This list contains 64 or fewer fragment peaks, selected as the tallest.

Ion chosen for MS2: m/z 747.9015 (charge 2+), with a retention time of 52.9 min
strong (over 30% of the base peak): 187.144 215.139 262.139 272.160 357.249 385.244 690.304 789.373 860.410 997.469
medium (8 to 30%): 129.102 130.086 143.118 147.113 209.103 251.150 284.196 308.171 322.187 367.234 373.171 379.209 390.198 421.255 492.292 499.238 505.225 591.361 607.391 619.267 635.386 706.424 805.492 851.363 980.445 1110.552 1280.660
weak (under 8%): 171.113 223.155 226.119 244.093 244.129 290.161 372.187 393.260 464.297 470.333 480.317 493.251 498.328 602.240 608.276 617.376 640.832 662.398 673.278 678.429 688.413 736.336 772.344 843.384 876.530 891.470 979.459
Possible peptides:
1. TIGLIHAVANN[Deamidated]QDK [0.95]
Error: +3.1 ppm
Share of listed intensity explained: 92%
Bond coverage: 12 of 13
Protein: Ubiquitin carboxyl-terminal hydrolase isozyme L1 (UCHL1, P09936)
Position in protein: 92-105
Species: Homo sapiens
Measured neutral mass: 1493.788 Da
Fragment assignments:
m/z 129.102: y1-H2O
m/z 130.086: y1-NH3
m/z 143.118: int. IG-CO
m/z 147.113: y1
m/z 171.113: int. IG
m/z 187.144: a2
m/z 209.103: int. HA
m/z 215.139: b2
m/z 223.155: int. IH-CO
m/z 244.093: int. N[Deamidated]Q
m/z 244.129: y2-H2O
m/z 251.150: int. IH
m/z 262.139: y2
m/z 272.160: b3
m/z 284.196: int. IGL
m/z 308.171: int. HAV
m/z 322.187: int. IHA
m/z 357.249: a4
m/z 367.234: b4-H2O
m/z 372.187: y3-H2O
m/z 373.171: y3-NH3
m/z 379.209: int. HAVA
m/z 385.244: b4
m/z 390.198: y3
m/z 421.255: int. GLIH
m/z 470.333: a5
m/z 480.317: b5-H2O
m/z 498.328: b5
m/z 499.238: y9++
m/z 505.225: y4
m/z 602.240: y5-NH3
m/z 607.391: a6
m/z 617.376: b6-H2O
m/z 619.267: y5
m/z 635.386: b6
m/z 640.832: y12++
m/z 673.278: y6-NH3
m/z 678.429: a7
m/z 688.413: b7-H2O
m/z 690.304: y6
m/z 706.424: b7
m/z 772.344: y7-NH3
m/z 789.373: y7
m/z 805.492: b8
m/z 843.384: y8-NH3
m/z 860.410: y8
m/z 876.530: b9
m/z 979.459: y9-H2O
m/z 980.445: y9-NH3
m/z 997.469: y9
m/z 1110.552: y10
m/z 1280.660: y12

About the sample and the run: The sample was taken from Homo sapiens. Conditions of this sample: clinical group: histologically normal; time: fetal; material: brain; extract: basic reversed-phase peptide fractionation; method: basic reversed-phase fractionation, LTQ Orbitrap Elite; fraction: 18. Precursor fragmentation: HCD.